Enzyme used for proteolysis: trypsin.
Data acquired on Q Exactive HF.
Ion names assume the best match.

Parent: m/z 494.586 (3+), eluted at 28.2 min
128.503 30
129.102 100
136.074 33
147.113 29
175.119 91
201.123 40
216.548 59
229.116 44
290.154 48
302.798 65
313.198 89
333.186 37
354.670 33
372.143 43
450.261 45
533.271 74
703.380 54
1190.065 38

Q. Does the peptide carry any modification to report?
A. No, none to report.

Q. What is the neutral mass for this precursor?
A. Subtract 1.00728 from the m/z and multiply the result by 3: 1480.736 Da.

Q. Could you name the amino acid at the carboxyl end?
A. Arginine, symbol R.

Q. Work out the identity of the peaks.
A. {"y1": 175.119, "y3": 333.186, "y5": 533.271, "y7": 703.380, "b3": 313.198, "b4": 450.261, "b5^2": 290.154, "b6^2": 354.670}

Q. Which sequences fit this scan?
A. RGVHEEAGLAETGR
Certainty: high, 99%

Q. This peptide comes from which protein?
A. ATP synthase subunit alpha (Aud_009183, A0A8E0V0K7, Aspergillus udagawae), residues 63 to 76 (not unique: other genes encoding it, 1).

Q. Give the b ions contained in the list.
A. b3, b4, b5 and b6.

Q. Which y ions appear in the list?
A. y1, y3, y5 and y7.

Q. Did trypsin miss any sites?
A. The chain stayed uncut after R1, which makes 1.